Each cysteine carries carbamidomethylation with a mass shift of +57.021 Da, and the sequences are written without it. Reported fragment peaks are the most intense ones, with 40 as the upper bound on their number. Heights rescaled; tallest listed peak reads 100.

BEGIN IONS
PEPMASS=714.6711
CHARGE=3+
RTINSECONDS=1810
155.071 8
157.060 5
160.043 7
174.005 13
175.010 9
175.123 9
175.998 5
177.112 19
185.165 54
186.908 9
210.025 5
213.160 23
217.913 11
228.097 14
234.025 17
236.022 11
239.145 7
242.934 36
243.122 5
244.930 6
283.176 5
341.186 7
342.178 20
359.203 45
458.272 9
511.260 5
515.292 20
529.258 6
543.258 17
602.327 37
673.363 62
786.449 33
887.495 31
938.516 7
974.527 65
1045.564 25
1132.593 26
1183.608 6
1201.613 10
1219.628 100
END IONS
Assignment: SRIQTSLTSASLGSADENSM(ox)A
Estimated confidence: high
Modifications: oxidation on M20
Formula: C84H144N26O37S
Mass error: +0.4 ppm
Bonds covered: 6 of 20
Source protein: Tuberin (Tsc2, Q61037)
Organism: Mus musculus
Termini: one end was not made by the enzyme
Matched peaks: 673.36 = b_6 | 786.45 = b_7 | 887.50 = b_8 | 974.53 = b_9 | 1045.56 = b_10 | 1132.59 = b_11

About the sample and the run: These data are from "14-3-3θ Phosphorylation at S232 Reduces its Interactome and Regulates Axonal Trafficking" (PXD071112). Source species: Mus musculus. Sample details: material: cerebral cortex; genotype: Cre control; sex: female; time: 3 months of age; extract: anti-14-3-3θ immunoprecipitation. Digestion protease: trypsin. Peptides were fragmented with HCD and the spectra were recorded on LTQ Orbitrap Velos.